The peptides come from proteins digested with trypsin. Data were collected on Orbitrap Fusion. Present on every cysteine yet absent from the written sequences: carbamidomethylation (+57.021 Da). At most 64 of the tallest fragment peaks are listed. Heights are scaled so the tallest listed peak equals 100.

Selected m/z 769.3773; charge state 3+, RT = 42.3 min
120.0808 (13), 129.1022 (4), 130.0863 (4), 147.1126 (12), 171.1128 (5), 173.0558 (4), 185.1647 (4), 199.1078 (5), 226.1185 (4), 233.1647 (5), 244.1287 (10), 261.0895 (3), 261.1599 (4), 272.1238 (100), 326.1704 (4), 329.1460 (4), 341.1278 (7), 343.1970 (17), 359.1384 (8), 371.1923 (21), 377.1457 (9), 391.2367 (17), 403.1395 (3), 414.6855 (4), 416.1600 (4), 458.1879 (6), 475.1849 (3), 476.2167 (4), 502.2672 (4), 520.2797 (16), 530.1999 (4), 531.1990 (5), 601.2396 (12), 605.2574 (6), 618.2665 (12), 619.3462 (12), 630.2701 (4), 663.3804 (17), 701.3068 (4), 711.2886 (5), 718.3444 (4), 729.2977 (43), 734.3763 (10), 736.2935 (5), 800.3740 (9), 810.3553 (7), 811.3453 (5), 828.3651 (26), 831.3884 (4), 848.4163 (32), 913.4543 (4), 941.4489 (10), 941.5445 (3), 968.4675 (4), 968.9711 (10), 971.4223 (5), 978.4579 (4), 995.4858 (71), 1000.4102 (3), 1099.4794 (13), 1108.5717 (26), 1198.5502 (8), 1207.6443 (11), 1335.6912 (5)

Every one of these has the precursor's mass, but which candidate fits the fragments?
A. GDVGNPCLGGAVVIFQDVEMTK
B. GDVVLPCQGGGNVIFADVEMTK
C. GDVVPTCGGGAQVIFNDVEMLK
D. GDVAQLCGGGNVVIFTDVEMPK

Best fit: C

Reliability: 0.99
Fragment assignments:
120.08	immonium F
129.10	y1-H2O+
130.09	y1-NH3+
147.11	y1+
171.11	internal-PT-CO
173.06	b2+
199.11	internal-PT
233.16	internal-IF-CO
244.13	a3+
261.09	internal-EM
261.16	internal-IF
272.12	b3+
329.15	internal-NDV
341.13	internal-PTC-H2O
343.20	a4+
359.14	internal-PTC
371.19	b4+
377.15	internal-FND
391.24	y3+
416.16	internal-PTCG
458.19	internal-NDVE
475.18	internal-DVEM
476.22	internal-FNDV
502.27	y4-H2O+
520.28	y4+
530.20	internal-PTCGGG
619.35	y5+
734.38	y6+
831.39	y7-NH3+
848.42	y7+
968.47	y18++
968.97	y18++ iso1
971.42	b11+
978.46	y8-NH3+
995.49	y8+
1099.48	b12+
1108.57	y9+
1198.55	b13+
1207.64	y10+
1335.69	y11+